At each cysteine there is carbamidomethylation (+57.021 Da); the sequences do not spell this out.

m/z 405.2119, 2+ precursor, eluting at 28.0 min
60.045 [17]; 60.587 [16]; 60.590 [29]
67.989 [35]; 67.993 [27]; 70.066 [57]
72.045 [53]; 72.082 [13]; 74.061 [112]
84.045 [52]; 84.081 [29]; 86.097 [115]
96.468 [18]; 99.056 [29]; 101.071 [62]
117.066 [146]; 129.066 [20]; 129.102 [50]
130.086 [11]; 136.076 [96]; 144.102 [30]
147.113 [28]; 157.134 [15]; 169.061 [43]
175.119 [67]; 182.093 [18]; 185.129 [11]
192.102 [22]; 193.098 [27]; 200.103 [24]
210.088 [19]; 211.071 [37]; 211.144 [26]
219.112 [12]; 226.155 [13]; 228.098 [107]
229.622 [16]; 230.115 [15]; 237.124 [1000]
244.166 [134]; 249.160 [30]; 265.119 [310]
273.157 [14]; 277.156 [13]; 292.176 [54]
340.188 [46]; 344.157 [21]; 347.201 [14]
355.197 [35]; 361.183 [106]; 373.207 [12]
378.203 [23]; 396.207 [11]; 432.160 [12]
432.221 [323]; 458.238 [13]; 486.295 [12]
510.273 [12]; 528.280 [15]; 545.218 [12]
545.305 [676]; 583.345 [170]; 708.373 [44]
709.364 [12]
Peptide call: TYLAGER
Estimated confidence: fairly high, 95%
Modified residues: none | Molecular formula: C35H56N10O12 | Calculated mass: 808.4079 Da | Mass error: +1.6 ppm | Explained intensity: 68% | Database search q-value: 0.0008 | Taxon: Pristionchus pacificus | Neutral mass: 808.409 Da | Order not fixed by the main ion series: G5-E6
Ions assigned:
- 74.061: a(1)
- 84.045: immonium E-H2O
- 86.097: immonium L/I
- 101.071: AG-CO internal
- 129.066: AG internal
- 136.076: immonium Y
- 157.134: LA-CO internal
- 175.119: y(1)
- 185.129: LA internal
- 237.124: a(2)
- 249.160: YL-CO internal
- 265.119: b(2)
- 273.157: y(5)²⁺
- 277.156: YL internal
- 344.157: y(3)-NH3
- 361.183: y(3)
- 378.203: b(3)
- 396.207: prec-H2O²⁺
- 432.221: y(4)
- 528.280: y(5)-NH3
- 545.305: y(5)
- 708.373: y(6)

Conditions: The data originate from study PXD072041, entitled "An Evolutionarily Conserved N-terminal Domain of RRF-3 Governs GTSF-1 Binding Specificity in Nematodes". Organisms in this study: Caenorhabditis briggsae and Pristionchus pacificus. Sample conditions: material: whole animals (gravid adults); genotype: wild type; treatment: IgG control (rabbit IgG); time: adult; extract: immunoprecipitation. Cleaved with trypsin. The spectra come from Q Exactive Plus, and fragmentation was by HCD.